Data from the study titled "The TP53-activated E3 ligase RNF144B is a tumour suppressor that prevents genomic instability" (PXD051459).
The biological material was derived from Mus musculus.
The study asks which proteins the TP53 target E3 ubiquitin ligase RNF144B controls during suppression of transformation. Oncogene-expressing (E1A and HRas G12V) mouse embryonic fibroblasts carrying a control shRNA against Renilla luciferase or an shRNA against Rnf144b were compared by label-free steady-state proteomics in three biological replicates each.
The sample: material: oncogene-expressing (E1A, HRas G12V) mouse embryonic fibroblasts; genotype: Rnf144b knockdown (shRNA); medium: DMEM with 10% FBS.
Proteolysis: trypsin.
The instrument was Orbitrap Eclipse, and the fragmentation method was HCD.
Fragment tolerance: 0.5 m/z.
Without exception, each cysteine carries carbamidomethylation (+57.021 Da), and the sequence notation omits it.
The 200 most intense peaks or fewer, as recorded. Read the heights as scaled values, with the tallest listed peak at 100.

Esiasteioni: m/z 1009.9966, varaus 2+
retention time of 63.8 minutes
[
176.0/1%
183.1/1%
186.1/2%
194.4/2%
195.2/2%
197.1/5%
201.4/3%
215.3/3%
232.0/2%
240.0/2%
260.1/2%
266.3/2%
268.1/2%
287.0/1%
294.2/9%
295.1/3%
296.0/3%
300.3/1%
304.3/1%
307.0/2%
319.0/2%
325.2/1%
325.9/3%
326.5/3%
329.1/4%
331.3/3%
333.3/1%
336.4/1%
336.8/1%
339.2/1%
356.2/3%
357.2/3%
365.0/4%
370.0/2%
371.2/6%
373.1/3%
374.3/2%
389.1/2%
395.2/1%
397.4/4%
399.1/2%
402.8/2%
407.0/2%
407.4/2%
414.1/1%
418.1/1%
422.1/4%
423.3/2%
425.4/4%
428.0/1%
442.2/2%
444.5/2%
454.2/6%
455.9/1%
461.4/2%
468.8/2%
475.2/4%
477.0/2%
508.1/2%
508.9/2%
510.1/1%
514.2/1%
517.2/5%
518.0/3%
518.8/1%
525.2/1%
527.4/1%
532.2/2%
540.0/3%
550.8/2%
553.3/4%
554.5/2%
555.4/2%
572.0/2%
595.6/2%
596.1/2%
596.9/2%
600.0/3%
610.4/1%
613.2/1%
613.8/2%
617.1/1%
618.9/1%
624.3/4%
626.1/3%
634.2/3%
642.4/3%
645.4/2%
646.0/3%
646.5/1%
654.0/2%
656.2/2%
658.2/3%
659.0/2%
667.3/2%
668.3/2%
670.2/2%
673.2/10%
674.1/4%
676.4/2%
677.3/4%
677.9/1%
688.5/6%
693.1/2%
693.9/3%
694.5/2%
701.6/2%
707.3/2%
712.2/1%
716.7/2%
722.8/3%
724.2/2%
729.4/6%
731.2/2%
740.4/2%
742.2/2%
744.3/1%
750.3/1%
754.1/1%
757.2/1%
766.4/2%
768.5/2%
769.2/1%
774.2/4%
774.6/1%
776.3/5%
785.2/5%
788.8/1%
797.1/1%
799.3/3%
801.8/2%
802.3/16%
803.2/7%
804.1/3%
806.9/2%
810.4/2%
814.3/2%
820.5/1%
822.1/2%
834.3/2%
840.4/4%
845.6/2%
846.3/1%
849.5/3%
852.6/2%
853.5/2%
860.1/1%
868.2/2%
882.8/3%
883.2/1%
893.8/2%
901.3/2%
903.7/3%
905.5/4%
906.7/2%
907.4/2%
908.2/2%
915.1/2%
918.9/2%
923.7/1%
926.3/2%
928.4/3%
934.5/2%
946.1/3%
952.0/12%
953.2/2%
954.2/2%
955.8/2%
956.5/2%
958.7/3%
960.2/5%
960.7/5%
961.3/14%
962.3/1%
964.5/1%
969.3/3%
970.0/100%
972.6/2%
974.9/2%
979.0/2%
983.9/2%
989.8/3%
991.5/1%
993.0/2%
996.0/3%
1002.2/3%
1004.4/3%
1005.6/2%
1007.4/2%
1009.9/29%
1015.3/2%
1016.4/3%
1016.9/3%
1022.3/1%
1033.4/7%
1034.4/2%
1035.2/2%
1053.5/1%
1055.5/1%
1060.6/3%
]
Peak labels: 197.1 (b2), 260.1 (y2), 268.1 (a3), 371.2 (y3-NH3), 517.2 (y4), 553.3 (b5), 624.3 (b6), 677.3 (y5), 776.3 (y6)
Hits:
* VPVEQATNFQEVCEQIK - probable
Theoretical neutral mass: 2017.9779 Da; Precursor error: +0.4 ppm; Share of listed intensity explained: 6%; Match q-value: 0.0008